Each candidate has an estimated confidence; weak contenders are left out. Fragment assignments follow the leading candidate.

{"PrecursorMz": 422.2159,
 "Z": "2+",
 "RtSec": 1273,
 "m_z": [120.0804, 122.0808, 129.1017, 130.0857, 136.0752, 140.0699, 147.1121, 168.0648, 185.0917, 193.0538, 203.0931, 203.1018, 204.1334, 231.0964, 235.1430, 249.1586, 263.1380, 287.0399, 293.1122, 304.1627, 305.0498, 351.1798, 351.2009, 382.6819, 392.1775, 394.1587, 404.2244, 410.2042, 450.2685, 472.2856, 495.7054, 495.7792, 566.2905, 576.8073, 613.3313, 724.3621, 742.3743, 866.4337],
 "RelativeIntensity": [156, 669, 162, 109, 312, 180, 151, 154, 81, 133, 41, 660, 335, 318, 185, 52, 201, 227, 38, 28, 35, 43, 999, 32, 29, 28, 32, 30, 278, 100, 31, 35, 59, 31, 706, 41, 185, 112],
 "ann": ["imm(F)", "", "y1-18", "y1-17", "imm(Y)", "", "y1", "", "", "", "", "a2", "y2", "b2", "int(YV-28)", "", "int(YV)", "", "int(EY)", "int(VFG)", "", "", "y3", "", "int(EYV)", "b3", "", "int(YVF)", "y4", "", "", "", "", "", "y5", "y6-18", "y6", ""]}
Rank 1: TEYVFGK
Estimated probability: 0.99
Other contenders: none
PTMs: none
Chemical formula: C40H58N8O12
Theoretical neutral mass: 842.4174 Da
Mass error: -0.2 ppm
Intensity explained: 71%
Organism: Spironucleus salmonicida
Order taken from the database: none

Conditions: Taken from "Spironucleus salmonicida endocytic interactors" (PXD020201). The analysed material came from Spironucleus salmonicida. Sample conditions: extract: native anti-HA co-immunoprecipitation eluate. Peptides were produced with trypsin as the protease. MS/MS acquired on Orbitrap Fusion Lumos.